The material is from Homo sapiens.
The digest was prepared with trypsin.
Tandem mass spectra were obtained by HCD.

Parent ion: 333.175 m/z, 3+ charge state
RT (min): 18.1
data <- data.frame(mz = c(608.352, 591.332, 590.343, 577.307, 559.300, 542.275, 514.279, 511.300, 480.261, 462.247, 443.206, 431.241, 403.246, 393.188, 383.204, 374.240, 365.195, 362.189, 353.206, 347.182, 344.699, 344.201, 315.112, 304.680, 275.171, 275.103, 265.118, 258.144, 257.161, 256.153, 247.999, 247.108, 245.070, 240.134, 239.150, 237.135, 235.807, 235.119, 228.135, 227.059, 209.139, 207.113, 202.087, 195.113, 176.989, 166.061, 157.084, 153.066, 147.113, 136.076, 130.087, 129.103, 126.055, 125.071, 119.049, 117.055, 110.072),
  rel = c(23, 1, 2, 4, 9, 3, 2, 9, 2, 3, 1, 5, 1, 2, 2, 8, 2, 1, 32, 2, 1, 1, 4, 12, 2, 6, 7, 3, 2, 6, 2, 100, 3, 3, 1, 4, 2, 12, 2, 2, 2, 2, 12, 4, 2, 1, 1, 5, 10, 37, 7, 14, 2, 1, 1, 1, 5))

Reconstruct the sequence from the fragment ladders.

Precursor record: m/z 333.175 | charge 3+ | neutral mass 996.503 Da.

y series from the C-terminal end, starting value H2O + H+ (19.018):
y1 147.113: +128.095 = K
y2 275.171: +128.058 = Q
y3 374.240: +99.069 = V
y4 511.300: +137.060 = H
y5 608.352: +97.052 = P
Last y ion to whole peptide (MH+): 389.16 = an unresolved gap

That gives [389.16 Da]PHVQK; these steps do not settle the rest.

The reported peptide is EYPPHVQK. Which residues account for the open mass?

- EYP: calculated 389.159, observed 389.16
The whole peptide comes to 996.503 Da, against 996.503 measured.

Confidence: 99%
Assigned peaks:
110.072,immonium H
129.103,y1-H2O
130.087,y1-NH3
136.076,immonium Y
147.113,y1
195.113,PP internal
209.139,HV-CO internal
228.135,VQ internal
235.119,PH internal
235.807,y6^3+
237.135,HV internal
256.153,y4^2+
257.161,y2-H2O
258.144,y2-NH3
265.118,a2
275.103,b2-H2O
275.171,y2
304.680,y5^2+
353.206,y6^2+
365.195,HVQ internal
374.240,y3
431.241,PPHV internal
462.247,PHVQ internal
511.300,y4
559.300,PPHVQ internal
591.332,y5-NH3
608.352,y5